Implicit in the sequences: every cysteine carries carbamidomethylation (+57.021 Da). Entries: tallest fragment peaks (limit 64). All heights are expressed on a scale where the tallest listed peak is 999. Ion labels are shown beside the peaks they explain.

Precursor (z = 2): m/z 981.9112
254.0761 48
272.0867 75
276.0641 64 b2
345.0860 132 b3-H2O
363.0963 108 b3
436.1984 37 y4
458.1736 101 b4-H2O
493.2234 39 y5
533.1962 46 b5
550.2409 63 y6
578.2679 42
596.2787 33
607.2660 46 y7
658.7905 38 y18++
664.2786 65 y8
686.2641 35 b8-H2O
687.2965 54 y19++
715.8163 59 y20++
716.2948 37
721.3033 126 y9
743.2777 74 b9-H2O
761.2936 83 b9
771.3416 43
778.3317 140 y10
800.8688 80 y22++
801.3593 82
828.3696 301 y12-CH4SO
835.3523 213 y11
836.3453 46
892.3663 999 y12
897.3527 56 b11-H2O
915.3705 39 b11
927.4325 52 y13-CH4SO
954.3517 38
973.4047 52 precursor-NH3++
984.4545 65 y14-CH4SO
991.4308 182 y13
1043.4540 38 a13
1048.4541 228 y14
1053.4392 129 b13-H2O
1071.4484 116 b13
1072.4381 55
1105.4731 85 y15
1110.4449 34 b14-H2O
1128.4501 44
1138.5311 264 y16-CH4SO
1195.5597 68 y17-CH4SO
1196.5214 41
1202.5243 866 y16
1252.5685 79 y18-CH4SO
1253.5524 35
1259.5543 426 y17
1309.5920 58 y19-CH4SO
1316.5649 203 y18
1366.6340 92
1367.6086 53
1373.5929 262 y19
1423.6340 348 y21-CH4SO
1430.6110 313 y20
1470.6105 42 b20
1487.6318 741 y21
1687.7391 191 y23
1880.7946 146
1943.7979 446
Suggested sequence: DCSLGGGGGPGGVGGGGGGGGGGM(+15.99)R
Match probability: 99%
Mods: oxidation on M24
Molecular formula: C73H119N29O31S2
Monoisotopic mass: 1961.8068 Da
Precursor mass error: +0.5 ppm
Share of listed intensity explained: 85%
Bond coverage: 20 of 24
From protein: CCHC-type zinc finger nucleic acid binding protein (CNBP, Q8T8R1)
Location: 19-43
Species: Drosophila melanogaster
Precursor neutral mass: 1961.808 Da

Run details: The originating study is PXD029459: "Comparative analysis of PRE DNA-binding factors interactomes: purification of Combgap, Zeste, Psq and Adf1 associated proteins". The sample material stems from Drosophila melanogaster. The sample: strain: S2 cells; material: nuclear extract; extract: immunoprecipitation eluate. The proteins were cleaved with trypsin. MS instrument: Orbitrap Fusion Lumos.